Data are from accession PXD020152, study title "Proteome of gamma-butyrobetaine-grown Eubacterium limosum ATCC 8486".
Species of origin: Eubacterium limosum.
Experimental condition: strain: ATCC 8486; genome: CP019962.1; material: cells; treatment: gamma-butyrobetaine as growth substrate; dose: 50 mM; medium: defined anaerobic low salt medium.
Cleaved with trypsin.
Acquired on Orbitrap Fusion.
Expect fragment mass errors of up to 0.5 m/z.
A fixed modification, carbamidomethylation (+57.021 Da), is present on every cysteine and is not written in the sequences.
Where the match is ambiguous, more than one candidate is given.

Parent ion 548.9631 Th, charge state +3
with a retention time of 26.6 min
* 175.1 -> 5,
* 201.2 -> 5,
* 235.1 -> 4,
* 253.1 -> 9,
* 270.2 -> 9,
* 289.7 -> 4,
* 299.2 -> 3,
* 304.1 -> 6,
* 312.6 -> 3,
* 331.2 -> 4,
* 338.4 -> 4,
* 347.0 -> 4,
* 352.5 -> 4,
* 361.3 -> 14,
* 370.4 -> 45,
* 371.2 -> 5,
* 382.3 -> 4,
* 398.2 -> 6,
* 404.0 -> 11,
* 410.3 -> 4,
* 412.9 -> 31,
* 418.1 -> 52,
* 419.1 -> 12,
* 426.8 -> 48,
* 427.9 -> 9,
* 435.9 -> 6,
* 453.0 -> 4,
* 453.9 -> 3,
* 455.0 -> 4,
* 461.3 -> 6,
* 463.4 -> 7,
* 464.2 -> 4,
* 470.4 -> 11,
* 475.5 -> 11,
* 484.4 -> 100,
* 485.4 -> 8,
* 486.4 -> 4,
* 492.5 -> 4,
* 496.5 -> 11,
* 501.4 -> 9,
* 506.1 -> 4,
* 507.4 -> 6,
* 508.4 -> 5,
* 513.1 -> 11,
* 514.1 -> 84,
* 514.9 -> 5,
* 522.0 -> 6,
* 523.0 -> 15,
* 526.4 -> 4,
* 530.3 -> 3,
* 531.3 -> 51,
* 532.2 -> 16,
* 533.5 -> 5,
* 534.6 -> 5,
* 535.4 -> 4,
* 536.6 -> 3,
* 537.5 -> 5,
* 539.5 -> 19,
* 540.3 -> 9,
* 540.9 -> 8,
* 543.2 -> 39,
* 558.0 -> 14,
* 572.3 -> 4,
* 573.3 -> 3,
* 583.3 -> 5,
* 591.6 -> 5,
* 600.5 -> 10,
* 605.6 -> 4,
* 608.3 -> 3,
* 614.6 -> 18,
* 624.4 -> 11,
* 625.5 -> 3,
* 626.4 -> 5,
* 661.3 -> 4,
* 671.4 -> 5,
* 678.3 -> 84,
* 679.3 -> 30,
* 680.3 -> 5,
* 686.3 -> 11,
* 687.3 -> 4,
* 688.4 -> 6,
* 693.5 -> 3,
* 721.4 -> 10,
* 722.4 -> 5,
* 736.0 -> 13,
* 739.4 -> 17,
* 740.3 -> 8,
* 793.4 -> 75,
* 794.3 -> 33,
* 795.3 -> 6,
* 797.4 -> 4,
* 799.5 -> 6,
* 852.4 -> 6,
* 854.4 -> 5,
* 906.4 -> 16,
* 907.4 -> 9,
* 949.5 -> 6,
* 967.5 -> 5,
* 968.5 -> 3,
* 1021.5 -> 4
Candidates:
1. IRKPEDIDFLNER - firm, 99%
Calculated monoisotopic mass: 1643.8631 Da; Precursor error: +2.6 ppm; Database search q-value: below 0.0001; Species: Eubacterium limosum; Residues whose order the peaks leave open: I1-R2, P4-E5
Marked peaks: y1 (175.1); b2-NH3 (253.1); b2 (270.2); y2 (304.1); b6-H2O++ (361.3); b6++ (370.4); b3 (398.2); y3 (418.1); y3 iso1 (419.1); b7++ (426.8); b8++ (484.4); y4 (531.3); y4 iso1 (532.2); precursor-H2O+++ (543.2); b9++ (558.0); b10++ (614.6); y10++ or b5 (624.4); y5-NH3 (661.3); b11++ (671.4); y5 (678.3); y5 iso1 (679.3); y11++ (688.4); b6-H2O (721.4); b6-H2O iso1 (722.4); b12++ (736.0); b6 (739.4); b6 iso1 (740.3); y6 (793.4); y6 iso1 (794.3); b7 (852.4); y7 (906.4); y7 iso1 (907.4); b8-H2O (949.5); b8 (967.5); b8 iso1 (968.5); y8 (1021.5)